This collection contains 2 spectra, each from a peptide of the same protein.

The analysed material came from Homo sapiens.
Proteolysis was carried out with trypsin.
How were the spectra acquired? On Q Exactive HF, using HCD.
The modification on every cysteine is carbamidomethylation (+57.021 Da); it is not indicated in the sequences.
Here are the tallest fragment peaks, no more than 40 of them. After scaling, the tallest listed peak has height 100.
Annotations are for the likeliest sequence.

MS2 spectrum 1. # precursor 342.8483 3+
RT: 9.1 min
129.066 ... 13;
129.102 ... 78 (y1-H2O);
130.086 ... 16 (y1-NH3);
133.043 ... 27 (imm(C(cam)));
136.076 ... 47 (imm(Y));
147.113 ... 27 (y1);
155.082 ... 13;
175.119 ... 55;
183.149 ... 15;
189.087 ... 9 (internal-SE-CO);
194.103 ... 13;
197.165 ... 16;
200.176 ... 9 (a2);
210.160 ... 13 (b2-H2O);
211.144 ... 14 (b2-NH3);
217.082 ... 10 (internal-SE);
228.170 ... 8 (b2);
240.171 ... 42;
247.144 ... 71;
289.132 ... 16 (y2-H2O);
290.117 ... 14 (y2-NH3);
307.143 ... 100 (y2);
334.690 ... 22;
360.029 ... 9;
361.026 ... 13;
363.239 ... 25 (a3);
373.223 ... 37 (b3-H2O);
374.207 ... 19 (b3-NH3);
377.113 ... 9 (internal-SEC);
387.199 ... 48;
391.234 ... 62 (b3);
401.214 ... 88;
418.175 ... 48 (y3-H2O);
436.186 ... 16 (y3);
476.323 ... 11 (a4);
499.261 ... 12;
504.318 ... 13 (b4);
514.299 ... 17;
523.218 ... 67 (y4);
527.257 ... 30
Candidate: KVYLSECK
Est. probability: 99%

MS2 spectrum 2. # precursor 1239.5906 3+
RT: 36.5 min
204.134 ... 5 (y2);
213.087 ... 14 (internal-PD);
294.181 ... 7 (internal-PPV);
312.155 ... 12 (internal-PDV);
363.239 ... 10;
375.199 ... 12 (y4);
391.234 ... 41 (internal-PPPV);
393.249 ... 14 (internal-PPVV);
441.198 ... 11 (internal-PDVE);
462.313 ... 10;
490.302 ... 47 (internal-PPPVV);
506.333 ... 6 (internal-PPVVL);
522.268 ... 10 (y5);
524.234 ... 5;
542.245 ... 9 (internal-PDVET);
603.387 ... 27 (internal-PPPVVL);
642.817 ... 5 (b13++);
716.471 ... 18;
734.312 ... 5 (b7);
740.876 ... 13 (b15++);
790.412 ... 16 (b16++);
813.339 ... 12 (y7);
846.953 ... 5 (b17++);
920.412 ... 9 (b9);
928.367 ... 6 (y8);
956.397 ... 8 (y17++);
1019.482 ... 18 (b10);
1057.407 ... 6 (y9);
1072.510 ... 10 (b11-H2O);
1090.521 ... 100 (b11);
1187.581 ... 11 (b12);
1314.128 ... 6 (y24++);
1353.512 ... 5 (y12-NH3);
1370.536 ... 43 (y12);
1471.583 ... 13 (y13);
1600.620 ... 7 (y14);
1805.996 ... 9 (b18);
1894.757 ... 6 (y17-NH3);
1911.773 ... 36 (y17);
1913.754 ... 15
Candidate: KCSGTEASVVAPPPVVLLPDVETPSEEDCMFGNGK
Est. probability: 99%

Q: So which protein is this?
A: Plasminogen (PLG, P00747).

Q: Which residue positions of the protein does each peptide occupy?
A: KVYLSECK (97-104), KCSGTEASVVAPPPVVLLPDVETPSEEDCMFGNGK (453-487).

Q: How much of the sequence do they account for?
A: Residues covered: 43; residues in the protein: 810; coverage: 5%.